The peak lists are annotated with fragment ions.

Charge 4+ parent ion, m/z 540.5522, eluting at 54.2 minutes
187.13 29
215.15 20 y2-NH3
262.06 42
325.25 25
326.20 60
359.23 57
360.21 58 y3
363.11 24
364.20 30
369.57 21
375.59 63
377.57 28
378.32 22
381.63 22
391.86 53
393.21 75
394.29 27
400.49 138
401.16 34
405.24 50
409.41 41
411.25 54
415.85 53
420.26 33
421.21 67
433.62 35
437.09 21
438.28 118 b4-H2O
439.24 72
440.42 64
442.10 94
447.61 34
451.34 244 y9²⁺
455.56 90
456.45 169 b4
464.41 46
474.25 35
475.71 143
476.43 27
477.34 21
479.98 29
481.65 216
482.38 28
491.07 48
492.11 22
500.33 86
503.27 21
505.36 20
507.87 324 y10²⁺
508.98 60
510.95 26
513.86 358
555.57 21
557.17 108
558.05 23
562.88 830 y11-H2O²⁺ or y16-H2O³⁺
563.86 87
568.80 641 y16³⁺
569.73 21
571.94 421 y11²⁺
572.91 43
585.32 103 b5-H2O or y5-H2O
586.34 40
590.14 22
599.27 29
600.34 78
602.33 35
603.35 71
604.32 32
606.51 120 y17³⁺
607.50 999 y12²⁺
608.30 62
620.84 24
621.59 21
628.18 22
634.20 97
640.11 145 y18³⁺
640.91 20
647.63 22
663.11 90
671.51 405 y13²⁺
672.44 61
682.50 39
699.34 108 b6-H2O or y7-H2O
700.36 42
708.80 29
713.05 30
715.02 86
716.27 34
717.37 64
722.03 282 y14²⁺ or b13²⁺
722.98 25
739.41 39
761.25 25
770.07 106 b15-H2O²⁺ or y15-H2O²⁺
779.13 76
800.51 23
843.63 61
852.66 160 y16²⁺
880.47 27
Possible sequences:
- QLTIFNTQAQIAIGGKDKGR 0.99
Modified residues: none
Elemental formula: C94H159N29O29
Monoisotopic mass: 2158.1859 Da
Precursor error: -2.8 ppm
Matched intensity: 55%
Backbone bonds with an ion: 9 of 19
Observed mass: 2158.180 Da

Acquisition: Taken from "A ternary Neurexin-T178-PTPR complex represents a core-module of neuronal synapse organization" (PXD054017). The study's record names Mus musculus and Rattus norvegicus. Sample conditions: material: brain membrane fraction; treatment: affinity purification with anti-NRX1-3; method: Orbitrap Elite, CID top10. Enzyme: trypsin. These are CID spectra. Fragment tolerance: 0.5 m/z.